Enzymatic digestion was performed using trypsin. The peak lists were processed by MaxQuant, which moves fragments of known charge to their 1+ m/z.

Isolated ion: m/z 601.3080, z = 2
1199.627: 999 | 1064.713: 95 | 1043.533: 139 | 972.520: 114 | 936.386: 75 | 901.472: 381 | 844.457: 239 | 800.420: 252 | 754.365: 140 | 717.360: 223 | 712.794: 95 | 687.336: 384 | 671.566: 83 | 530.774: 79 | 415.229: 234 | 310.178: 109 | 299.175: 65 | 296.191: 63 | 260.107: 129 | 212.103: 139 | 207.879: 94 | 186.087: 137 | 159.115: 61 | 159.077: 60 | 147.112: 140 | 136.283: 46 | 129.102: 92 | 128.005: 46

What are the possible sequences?
GTAATIYVDYK (very high, 99%)

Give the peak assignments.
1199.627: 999 n/a | 1064.713: 95 n/a | 1043.533: 139 y9 | 972.520: 114 y8 | 936.386: 75 n/a | 901.472: 381 y7 | 844.457: 239 n/a | 800.420: 252 y6 | 754.365: 140 n/a | 717.360: 223 n/a | 712.794: 95 n/a | 687.336: 384 y5 | 671.566: 83 n/a | 530.774: 79 n/a | 415.229: 234 n/a | 310.178: 109 y2 | 299.175: 65 n/a | 296.191: 63 n/a | 260.107: 129 n/a | 212.103: 139 b3-H2O | 207.879: 94 n/a | 186.087: 137 n/a | 159.115: 61 n/a | 159.077: 60 b2 | 147.112: 140 y1 | 136.283: 46 n/a | 129.102: 92 y1-H2O | 128.005: 46 n/a

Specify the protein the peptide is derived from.
Pyruvate kinase (LOC118281561, A0A2H1V6Z8, Spodoptera frugiperda), residues 157 to 167 (not unique: other genes encoding it, 1).

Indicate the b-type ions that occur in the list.
b2.

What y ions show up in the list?
y1, y2, y5, y6, y7, y8 and y9.

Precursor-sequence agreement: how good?
The error is -1.0 ppm, given a calculated m/z of 601.3086.